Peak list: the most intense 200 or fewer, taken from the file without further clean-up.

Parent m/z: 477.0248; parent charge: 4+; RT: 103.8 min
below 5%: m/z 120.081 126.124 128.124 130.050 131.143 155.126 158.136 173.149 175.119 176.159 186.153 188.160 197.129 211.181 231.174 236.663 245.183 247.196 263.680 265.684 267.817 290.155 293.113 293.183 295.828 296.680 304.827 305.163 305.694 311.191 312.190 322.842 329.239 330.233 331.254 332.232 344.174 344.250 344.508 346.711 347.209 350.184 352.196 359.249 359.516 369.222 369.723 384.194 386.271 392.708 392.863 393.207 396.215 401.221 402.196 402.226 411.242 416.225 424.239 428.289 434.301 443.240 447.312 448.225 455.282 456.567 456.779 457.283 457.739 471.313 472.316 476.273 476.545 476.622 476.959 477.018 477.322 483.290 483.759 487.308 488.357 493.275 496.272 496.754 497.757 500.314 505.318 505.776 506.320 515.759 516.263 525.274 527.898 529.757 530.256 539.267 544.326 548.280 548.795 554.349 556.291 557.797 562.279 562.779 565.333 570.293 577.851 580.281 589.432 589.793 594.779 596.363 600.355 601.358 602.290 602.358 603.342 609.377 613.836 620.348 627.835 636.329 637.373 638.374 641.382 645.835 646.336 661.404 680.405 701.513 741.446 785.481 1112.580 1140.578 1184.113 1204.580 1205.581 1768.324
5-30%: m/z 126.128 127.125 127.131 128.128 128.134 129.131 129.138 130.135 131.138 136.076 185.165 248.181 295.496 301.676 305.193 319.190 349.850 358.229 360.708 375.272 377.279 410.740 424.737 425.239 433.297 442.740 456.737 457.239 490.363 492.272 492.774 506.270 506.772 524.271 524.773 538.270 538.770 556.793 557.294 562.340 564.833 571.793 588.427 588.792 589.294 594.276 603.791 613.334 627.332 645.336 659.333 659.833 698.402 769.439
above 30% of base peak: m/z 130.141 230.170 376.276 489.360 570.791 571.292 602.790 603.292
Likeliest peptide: [+229.1629]-RNHM[+15.9949]QYEIVIK[+229.1629]
Confidence: 99%
Modified residues: a TMT 6/10/11-plex tag on the N-terminus, oxidation on M4 and a TMT 6/10/11-plex tag on K11; Calculated monoisotopic mass: 1904.0708 Da; Precursor mass error: -0.4 ppm; Intensity explained: 52%; Bond coverage: 10 of 10; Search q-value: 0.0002; Source protein: Inter-alpha-trypsin inhibitor heavy chain H1 (ITIH1, P19827); Neutral mass: 1904.070 Da
Peak identities:
y1 376.276
y2 489.360
y2(2+) 245.183
y3 588.427
y4 701.513
y9(4+) 352.196
b1 386.271
b2 500.314
b3 637.373
b3(2+) 319.190
b4(2+) 392.708
b5(2+) 456.737
b5(3+) 304.827
b6(2+) 538.270
b7 1204.580
b7(2+) 602.790
b7(3+) 402.196
b8(2+) 659.333
y1-17 359.249
b2-17 483.290
b3-17 620.348
b4-17(2+) 384.194
b5-17(2+) 448.225
b6-17(2+) 529.757
b7-64 1140.578
b7-17(2+) 594.276
a3 609.377
internal-YE 293.113
imm(Y) 136.076
whole tag 230.170
reporter ion 126.124
reporter ion 126.128
reporter ion 127.125
reporter ion 127.131
reporter ion 128.124
reporter ion 128.128
reporter ion 128.134
reporter ion 129.131
reporter ion 129.138
reporter ion 130.135
reporter ion 130.141
reporter ion 131.138
reporter ion 131.143
whole tag+i 231.174
b5(3+)+i 305.163
y1+i 377.279
b4(2+)+i 393.207
b5(2+)+i 457.239
b5(2+)+2i 457.739
y2+i 490.363
b6-17(2+)+i 530.256
b6(2+)+i 538.770
b6(2+)+2i 539.267
y3+i 589.432
b7-17(2+)+i 594.779
b7(2+)+i 603.292
b7(2+)+2i 603.791
b3+i 638.374
b8(2+)+i 659.833
b7+i 1205.581

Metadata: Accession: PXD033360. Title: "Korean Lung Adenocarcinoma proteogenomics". The sample was sourced from Homo sapiens. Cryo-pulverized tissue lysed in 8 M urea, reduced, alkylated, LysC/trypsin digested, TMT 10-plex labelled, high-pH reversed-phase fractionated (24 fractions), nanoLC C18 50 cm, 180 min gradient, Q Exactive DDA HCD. Recorded for this sample: material: lung tissue; clinical group: never-smoker lung adenocarcinoma without EGFR or ALK alteration; extract: tryptic peptides, high-pH reversed-phase fraction, global proteome; fraction: 13. The protease here was trypsin. Instrument: Q Exactive, HCD.